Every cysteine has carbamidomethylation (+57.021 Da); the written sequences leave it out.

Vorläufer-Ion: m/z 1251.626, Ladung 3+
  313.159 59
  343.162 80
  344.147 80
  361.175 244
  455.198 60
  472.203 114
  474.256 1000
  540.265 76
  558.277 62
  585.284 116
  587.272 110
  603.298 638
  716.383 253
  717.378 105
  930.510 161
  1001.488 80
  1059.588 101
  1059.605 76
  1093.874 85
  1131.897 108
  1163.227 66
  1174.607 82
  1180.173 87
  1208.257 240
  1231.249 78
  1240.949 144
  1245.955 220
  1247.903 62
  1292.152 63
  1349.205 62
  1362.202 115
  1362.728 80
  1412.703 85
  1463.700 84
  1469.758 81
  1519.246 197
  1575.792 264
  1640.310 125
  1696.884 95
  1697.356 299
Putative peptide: TIDDLEETLASAKEENVEIHQTLDQTLLELNN(+0.98)L
Assignment confidence: tentative
Competing matches: TIDDLEETLASAKEENVEIHQTLDQTLLELN(+0.98)NL (speculative)
Annotated peaks, assuming the first: 361.18: y3+; 474.26: y4+; 603.30: y5+; 716.38: y6+; 930.51: y8+; 1362.20: y24++; 558.28: b5+; 1519.25: b27++; 1575.79: b28++; 1640.31: b29++; 343.16: y3-H2O+; 344.15: y3-NH3+; 585.28: y5-H2O+; 540.27: b5-H2O+; 1245.96: prec-NH3+++; 472.20: internal-EENV

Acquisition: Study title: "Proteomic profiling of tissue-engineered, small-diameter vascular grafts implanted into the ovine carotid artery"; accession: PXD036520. Source organism: Ovis aries. Digested with trypsin. Acquired on timsTOF Pro.